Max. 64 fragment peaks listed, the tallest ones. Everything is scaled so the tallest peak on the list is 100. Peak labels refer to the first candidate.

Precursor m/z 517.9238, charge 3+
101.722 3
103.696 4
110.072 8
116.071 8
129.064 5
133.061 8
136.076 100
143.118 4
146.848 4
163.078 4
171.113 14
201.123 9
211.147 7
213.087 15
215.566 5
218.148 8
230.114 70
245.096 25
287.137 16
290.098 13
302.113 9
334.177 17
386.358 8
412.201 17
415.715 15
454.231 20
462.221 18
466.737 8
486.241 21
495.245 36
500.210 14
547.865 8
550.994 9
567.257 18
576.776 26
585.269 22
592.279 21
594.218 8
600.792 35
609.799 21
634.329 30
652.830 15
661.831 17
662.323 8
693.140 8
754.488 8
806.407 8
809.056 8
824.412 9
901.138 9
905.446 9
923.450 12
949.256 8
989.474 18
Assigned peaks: {"133.061": "y1 +N", "230.114": "y2 +P", "287.137": "y3 +G", "585.269": "y7", "609.799": "y13^2+", "171.113": "b2 +LG", "334.177": "b3 +Y", "661.831": "b14^2+", "213.087": "y2-NH3", "567.257": "y7-H2O", "600.792": "y13-H2O^2+", "652.830": "b14-H2O^2+", "143.118": "a2", "201.123": "int. LS", "211.147": "int. PL", "634.329": "int. PLSAHQ", "110.072": "immonium H", "136.076": "immonium Y"}
Leading candidate: LGYPLSAHQPGSGGPN (very likely, 90%)
Mass error: +1.2 ppm

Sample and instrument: Experimental condition: run type: standard. Fragment ions were generated by HCD. The peptides are synthetic standards.